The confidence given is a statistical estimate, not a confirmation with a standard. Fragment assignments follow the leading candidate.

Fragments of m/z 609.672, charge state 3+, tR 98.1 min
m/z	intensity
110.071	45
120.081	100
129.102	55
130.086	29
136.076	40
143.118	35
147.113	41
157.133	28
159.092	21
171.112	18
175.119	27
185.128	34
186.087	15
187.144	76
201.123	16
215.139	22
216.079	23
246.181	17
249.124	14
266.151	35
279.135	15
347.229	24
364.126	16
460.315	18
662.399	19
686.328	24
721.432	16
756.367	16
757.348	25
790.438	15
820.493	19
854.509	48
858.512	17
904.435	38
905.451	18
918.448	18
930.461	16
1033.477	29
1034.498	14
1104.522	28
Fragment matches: 110.071 imm. H | 120.081 imm. F | 129.102 y1-H2O | 130.086 y1-NH3 | 147.113 y1 | 246.181 y2 | 347.229 y3 | 460.315 y4 | 662.399 b6
Possible peptides:
#1 LLHQLGFSDEQVLTVK [probable, 90%]
Elemental formula: C83H135N21O25; Theoretical neutral mass: 1825.9938 Da; Backbone bonds with an ion: 5 of 15; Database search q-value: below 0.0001; Organism: Mus musculus; Stretches of unproven order: L1-G6, F7-V12

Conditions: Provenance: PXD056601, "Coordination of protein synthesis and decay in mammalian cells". Derived from Mus musculus. The peptides come from proteins digested with trypsin. Acquired on Orbitrap Exploris 480 with HCD.